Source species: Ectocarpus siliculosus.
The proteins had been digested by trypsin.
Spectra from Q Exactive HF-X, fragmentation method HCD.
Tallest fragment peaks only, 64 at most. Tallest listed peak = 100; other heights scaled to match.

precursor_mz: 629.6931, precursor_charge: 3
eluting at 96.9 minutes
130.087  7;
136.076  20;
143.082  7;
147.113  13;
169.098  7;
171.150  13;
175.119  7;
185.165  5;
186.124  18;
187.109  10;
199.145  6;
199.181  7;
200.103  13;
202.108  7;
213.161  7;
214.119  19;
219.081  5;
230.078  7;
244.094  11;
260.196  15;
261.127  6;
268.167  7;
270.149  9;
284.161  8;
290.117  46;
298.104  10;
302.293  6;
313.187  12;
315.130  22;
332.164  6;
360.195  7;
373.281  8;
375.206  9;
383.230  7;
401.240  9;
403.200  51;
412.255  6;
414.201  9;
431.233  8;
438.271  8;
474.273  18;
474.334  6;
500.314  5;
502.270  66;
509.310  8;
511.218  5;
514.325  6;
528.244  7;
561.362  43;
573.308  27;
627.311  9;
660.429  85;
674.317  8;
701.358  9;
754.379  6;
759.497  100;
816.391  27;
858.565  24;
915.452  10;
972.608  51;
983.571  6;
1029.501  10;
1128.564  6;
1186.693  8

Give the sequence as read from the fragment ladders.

For the precursor at m/z 629.6931 in charge state 3+, the neutral mass is 1886.057 Da.

y series (read from the C-terminus; start 19.018, water plus a proton):
y1 147.113: +128.095 = K
y2 260.196: +113.083 = L/I
y3 373.281: +113.085 = L/I
y4 474.334: +101.053 = T
y5 561.362: +87.028 = S
y6 660.429: +99.067 = V
y7 759.497: +99.068 = V
y8 858.565: +99.068 = V
y9 972.608: +114.043 = N
y11 1186.693: +214.085 = a gap consistent with D + V
From the last y ion to the intact peptide (MH+): 700.37 = a gap, left open

b fragments, read from the N-terminus, starting with one proton (1.007):
b2 143.082: +142.075 = maybe A + A
b3 290.117: +147.035 = M(+15.99)
b4 403.200: +113.083 = L/I
b5 502.270: +99.070 = V
b6 573.308: +71.038 = A
b7 701.358: +128.050 = Q
b8 816.391: +115.033 = D
b9 915.452: +99.061 = V
b10 1029.501: +114.049 = N
b11 1128.564: +99.063 = V

Sequence with mass gaps: [142.075 Da]M(ox)LVAQDVNVVVSTLLK. Each L may be isoleucine.

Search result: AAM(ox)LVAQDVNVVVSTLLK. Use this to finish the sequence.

142.075 Da is AA, whose residues add up to 142.074.
Total: 1886.055 Da calculated, 1886.057 Da from the precursor.

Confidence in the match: 99%
Peak annotations:
ion	m/z
y1+	147.113
y2+	260.196
y3+	373.281
y4+	474.334
y5+	561.362
y6+	660.429
y7+	759.497
y8+	858.565
y9+	972.608
y11+	1186.693
b2+	143.082
b3+	290.117
b4+	403.200
b5+	502.270
b6+	573.308
b7+	701.358
b8+	816.391
b9+	915.452
b10+	1029.501
b11+	1128.564
y1-NH3+	130.087
b5-CH4SO+	438.271
b6-CH4SO+	509.310
a4+	375.206
a5+	474.273
VS-H2O internal	169.098
VV-CO internal	171.150
LV-CO internal	185.165
VN-CO internal	186.124
VS internal	187.109
VV internal	199.145
AQ internal	200.103
LV internal	213.161
VN internal	214.119
AM(ox) internal	219.081
QD internal	244.094
M(ox)L internal	261.127
VNV internal	313.187
AQD internal	315.130
AM(ox)L internal	332.164
M(ox)LV internal	360.195
VSTL internal	401.240
LVAQ internal	412.255
VAQD internal	414.201
AM(ox)LV internal	431.233